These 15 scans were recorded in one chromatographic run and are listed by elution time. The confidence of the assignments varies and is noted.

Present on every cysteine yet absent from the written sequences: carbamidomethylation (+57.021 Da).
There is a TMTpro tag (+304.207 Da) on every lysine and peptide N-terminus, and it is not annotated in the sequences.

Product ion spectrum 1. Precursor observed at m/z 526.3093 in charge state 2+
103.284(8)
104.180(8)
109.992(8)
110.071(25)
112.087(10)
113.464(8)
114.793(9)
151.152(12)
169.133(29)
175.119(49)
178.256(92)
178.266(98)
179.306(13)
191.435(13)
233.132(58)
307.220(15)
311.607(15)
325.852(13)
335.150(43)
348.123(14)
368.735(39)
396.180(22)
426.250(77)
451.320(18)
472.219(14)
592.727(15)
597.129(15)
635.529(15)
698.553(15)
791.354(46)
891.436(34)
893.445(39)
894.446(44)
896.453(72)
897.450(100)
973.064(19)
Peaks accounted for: no assignments
Candidates: no reliable match

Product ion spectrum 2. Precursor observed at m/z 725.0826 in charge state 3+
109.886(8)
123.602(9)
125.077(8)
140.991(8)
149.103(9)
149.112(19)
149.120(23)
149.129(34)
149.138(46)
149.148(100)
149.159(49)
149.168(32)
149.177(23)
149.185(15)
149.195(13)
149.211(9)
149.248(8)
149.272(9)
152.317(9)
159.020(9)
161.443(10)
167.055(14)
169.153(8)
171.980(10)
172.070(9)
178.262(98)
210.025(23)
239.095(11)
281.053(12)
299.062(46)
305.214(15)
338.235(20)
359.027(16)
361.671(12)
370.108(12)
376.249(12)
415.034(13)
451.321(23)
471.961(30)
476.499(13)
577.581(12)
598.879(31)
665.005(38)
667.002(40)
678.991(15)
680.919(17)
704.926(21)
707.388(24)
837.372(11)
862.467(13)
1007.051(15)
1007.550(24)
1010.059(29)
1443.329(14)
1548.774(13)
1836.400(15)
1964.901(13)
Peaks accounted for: no assignments
Candidates: not identified

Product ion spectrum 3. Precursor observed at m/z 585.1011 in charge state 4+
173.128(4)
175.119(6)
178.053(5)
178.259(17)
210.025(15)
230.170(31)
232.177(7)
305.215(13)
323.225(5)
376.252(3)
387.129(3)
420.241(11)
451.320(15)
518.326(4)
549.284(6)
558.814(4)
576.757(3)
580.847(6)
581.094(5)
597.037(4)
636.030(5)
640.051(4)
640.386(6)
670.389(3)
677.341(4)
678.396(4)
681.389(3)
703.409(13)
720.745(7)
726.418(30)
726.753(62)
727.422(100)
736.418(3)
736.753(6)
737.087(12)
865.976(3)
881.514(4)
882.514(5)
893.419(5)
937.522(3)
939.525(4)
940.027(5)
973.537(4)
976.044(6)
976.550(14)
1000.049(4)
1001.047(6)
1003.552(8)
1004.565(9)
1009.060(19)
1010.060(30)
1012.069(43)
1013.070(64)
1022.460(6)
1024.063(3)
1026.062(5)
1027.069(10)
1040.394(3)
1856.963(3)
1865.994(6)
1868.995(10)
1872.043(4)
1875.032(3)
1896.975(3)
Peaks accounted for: 451.320 [y(1) +K], 597.037 [y(7)³⁺], 640.051 [y(8)³⁺ +E], 420.241 [b(1) +D], 549.284 [b(2) +E], 677.341 [b(3) +Q], 893.419 [b(5) +SE], 1022.460 [b(6) +E], 580.847 [p-NH3⁴⁺], 305.215 [whole tag], 581.094 [p-NH3⁴⁺ isotope], 640.386 [y(8)³⁺ isotope]
Candidates:
* DEQSEEKKK: strong, 85%
* anything else: very weak, 15%

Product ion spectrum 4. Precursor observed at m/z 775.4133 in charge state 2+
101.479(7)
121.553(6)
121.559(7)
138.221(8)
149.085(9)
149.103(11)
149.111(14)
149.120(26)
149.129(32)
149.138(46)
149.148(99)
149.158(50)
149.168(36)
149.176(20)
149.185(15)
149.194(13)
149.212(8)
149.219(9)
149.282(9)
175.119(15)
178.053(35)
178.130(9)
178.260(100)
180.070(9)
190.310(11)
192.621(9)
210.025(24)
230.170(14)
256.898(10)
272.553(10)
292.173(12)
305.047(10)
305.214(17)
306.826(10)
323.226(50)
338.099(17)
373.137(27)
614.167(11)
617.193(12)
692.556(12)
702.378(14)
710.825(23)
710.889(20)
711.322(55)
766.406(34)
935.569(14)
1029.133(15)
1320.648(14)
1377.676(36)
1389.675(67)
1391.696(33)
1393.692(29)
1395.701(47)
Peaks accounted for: no assignments
Candidates: no peptide assigned

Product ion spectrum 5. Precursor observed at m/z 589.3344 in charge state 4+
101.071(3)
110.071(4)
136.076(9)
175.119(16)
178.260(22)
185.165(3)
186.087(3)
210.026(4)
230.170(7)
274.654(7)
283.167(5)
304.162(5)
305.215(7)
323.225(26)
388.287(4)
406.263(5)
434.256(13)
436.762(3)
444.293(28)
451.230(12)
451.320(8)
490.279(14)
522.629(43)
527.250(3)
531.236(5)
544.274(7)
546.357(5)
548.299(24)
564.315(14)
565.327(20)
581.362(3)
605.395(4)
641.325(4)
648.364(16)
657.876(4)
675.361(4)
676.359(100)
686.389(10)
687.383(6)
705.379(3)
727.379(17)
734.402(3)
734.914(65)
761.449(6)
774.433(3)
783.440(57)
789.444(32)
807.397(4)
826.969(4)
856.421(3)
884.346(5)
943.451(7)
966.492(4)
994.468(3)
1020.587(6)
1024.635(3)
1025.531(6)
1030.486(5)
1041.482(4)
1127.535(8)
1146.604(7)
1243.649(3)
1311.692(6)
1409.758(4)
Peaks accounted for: no assignments
Candidates: not identified

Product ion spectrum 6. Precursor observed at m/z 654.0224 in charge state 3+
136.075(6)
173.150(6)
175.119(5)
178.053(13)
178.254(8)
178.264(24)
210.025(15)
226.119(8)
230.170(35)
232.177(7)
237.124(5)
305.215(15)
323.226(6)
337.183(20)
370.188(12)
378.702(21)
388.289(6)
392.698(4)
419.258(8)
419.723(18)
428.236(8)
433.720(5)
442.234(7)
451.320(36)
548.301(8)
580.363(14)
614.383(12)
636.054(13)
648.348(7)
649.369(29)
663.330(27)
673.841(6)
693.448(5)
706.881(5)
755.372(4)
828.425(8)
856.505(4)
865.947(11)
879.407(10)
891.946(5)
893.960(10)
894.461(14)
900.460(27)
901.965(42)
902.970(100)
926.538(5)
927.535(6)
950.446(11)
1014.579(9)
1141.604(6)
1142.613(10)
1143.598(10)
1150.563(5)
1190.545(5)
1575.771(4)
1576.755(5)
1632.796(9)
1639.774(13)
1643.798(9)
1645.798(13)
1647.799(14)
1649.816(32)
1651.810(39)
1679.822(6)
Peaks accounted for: 451.320 [y(1) +K], 649.369 [y(9)²⁺], 706.881 [y(10)²⁺ +D], 419.258 [b(2) +GG], 548.301 [b(3) +E], 663.330 [b(4) +D], 755.372 [b(12)²⁺], 648.348 [p-NH3³⁺], 305.215 [whole tag]
Candidates:
* GGEDSSSRGERSK: very weak, 25%
* anything else: moderate, 75%

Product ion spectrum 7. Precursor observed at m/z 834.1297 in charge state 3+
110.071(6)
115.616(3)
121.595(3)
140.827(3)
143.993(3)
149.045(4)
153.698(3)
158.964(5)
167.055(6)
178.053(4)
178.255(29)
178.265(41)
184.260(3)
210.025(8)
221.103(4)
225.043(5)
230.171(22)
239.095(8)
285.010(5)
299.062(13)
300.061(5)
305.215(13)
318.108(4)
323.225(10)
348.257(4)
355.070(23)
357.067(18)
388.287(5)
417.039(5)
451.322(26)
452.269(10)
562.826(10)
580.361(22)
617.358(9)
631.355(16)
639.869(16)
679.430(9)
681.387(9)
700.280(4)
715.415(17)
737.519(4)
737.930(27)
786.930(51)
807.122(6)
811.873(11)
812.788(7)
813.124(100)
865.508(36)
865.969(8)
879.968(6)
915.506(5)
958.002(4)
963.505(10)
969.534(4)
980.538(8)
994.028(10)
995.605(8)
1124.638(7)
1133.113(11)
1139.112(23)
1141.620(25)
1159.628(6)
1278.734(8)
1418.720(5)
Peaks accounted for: no assignments
Candidates: no peptide assigned

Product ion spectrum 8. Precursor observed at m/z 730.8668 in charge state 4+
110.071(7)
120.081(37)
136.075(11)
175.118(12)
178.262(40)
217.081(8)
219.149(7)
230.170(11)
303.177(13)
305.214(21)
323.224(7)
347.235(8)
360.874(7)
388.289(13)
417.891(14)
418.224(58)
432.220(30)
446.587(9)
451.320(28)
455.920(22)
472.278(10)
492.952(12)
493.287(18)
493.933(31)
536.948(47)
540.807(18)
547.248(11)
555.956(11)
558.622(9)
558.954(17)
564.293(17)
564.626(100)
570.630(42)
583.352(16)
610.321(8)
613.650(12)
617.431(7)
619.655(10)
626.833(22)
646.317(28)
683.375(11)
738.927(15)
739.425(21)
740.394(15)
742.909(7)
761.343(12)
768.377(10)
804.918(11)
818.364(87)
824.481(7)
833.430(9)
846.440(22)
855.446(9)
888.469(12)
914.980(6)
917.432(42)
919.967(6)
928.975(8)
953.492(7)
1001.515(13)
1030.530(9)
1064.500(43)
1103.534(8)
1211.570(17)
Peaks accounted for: no assignments
Candidates: unidentified

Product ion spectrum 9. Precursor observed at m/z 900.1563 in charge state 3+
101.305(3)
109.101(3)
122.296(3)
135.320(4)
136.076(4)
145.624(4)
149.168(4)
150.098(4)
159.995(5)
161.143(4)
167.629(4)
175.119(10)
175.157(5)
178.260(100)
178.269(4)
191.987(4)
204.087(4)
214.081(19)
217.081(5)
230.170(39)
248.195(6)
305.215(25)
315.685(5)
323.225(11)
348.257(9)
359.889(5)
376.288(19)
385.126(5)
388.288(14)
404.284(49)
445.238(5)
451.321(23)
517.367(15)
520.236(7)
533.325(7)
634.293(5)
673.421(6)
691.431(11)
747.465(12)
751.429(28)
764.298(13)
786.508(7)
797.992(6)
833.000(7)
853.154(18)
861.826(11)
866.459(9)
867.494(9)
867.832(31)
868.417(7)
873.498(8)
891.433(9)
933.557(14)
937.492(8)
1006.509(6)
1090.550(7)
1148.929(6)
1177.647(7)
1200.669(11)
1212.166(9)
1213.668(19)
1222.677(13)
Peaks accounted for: no assignments
Candidates: not identified

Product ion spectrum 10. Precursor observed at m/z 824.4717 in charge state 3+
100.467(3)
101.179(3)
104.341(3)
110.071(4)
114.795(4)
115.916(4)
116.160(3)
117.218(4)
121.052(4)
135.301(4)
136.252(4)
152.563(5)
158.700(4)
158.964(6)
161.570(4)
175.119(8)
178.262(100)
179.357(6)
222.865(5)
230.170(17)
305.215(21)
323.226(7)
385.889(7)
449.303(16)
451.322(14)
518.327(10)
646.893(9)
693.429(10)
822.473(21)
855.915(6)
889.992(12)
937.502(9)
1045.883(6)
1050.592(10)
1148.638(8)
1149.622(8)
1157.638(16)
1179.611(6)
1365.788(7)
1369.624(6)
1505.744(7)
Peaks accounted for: no assignments
Candidates: unknown

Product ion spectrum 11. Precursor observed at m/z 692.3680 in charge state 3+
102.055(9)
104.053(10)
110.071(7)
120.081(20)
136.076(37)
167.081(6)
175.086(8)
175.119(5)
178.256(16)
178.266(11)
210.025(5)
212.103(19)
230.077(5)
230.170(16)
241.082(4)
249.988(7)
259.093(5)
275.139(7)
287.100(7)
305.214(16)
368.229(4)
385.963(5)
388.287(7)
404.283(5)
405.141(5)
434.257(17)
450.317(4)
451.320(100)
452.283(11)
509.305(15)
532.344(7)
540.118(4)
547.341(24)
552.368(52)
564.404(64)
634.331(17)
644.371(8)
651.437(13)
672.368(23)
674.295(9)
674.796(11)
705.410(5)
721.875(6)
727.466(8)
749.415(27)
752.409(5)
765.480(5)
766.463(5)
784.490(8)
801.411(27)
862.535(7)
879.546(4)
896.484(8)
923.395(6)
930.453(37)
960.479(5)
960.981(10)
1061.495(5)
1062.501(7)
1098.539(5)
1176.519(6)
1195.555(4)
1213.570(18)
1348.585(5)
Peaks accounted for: no assignments
Candidates: no reliable match
A peptide near this m/z would explain some peaks: FGYEEMDNGYLK (3+, m/z 692.02): 451.320 [y(1)], 509.305 [b(2)], 564.404 [y(2)], 672.368 [b(3)], 727.466 [y(3)], 784.490 [y(4)], 801.411 [b(4)], 930.453 [b(5)], 1061.495 [b(6)], 1176.519 [b(7)]

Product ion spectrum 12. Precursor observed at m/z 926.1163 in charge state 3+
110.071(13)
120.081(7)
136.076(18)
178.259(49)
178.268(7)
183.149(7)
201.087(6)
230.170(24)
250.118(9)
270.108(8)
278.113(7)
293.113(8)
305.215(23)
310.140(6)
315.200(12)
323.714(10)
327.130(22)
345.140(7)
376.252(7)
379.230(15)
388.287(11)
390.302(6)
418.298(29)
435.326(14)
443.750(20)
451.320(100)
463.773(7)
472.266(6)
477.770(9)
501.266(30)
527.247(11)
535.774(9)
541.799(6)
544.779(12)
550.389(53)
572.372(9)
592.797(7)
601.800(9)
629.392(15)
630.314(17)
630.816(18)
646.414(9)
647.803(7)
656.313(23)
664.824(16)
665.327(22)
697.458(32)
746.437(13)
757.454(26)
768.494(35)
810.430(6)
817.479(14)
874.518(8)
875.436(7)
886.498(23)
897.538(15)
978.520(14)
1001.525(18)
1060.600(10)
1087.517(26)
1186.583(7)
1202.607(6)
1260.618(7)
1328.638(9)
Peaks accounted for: 451.320 [y(1) +K], 886.498 [y(6)], 443.750 [y(6)²⁺], 472.266 [y(7)²⁺ +G], 120.081 [imm F], 305.215 [whole tag]
Candidates:
* SGGGGGGRFSGGGFCGSSGSGFGSK: weak, 55%
* anything else: weak, 45%

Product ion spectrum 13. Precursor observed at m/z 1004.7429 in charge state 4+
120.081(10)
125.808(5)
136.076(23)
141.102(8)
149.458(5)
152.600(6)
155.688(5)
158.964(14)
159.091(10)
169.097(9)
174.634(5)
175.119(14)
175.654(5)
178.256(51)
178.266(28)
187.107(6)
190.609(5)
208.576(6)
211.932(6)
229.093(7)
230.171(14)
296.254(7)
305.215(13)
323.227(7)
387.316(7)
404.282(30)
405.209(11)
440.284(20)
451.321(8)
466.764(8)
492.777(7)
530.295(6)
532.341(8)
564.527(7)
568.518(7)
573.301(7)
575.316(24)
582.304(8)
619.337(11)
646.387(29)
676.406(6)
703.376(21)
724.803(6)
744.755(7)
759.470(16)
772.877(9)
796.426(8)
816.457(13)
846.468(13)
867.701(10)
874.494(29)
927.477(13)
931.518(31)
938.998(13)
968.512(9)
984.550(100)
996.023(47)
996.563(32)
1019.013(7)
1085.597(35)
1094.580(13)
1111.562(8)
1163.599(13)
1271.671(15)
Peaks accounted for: no assignments
Candidates: no confident match

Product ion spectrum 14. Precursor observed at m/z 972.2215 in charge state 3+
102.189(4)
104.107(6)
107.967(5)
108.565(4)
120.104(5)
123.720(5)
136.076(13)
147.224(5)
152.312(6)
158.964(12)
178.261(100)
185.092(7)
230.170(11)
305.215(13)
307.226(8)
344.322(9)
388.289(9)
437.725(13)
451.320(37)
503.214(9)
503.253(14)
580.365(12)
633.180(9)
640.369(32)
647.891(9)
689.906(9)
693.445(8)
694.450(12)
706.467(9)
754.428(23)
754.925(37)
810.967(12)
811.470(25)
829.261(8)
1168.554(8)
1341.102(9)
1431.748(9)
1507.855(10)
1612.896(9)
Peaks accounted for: 451.320 [y(1) +K], 580.365 [y(2) +E], 693.445 [y(3) +L], 640.369 [b(7)²⁺], 689.906 [b(8)²⁺ +V], 1507.855 [b(9) +E], 754.428 [b(9)²⁺], 810.967 [b(10)²⁺ +I], 503.214 [internal PFEE], 305.215 [whole tag], 754.925 [b(9)²⁺ isotope]
Candidates:
* AGPMKADVEIPFEEVLEK: strong, 90%

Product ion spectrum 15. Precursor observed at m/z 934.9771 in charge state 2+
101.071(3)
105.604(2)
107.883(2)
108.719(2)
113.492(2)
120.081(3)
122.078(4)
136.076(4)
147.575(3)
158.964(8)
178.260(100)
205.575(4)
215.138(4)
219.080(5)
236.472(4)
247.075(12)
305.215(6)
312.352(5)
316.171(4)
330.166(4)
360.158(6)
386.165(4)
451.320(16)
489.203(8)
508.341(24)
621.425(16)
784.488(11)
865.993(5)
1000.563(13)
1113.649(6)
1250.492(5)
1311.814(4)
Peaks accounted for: no assignments
Candidates: unassigned

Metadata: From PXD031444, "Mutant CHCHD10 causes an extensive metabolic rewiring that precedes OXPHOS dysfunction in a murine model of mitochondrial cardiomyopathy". Species: Mus musculus. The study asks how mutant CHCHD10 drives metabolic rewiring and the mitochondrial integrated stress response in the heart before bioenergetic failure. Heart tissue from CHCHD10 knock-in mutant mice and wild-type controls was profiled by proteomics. Sample conditions: material: heart. Proteolysis was carried out with trypsin. Instrument: Orbitrap Fusion Lumos; fragmentation: HCD.